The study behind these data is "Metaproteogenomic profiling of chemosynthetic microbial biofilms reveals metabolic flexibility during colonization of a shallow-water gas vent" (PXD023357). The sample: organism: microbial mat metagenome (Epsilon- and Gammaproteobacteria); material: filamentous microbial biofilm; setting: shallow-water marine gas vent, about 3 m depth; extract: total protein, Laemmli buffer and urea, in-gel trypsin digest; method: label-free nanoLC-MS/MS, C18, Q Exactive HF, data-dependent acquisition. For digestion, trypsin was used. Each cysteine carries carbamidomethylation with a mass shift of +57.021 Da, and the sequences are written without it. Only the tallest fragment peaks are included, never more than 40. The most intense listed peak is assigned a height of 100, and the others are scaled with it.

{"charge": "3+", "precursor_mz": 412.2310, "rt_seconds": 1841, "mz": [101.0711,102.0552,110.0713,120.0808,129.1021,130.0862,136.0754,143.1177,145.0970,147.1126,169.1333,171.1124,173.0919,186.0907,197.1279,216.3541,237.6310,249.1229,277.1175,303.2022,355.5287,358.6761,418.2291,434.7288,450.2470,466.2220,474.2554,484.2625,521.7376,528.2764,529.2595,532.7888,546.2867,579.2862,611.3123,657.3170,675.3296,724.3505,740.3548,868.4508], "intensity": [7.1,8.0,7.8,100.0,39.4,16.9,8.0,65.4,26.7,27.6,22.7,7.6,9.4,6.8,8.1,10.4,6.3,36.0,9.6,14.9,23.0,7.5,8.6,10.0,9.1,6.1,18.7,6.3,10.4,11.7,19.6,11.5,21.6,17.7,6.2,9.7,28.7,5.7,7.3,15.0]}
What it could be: {"GIPVKEHPTEK": 0.99}
Modified residues: none
Chemical formula: C55H91N15O17
Monoisotopic mass: 1233.6717 Da
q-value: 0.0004
Peaks accounted for: 102.0552 (Imm-E); 110.0713 (Imm-H); 129.1021 (y1-H2O+); 130.0862 (y1-NH3+); 143.1177 (a2+); 147.1126 (y1+); 171.1124 (b2+); 237.6310 (y4++); 355.5287 (y9+++); 434.7288 (y7++); 474.2554 (y4+); 484.2625 (y8++); 532.7888 (y9++); 611.3123 (y5+); 740.3548 (y6+); 868.4508 (y7+)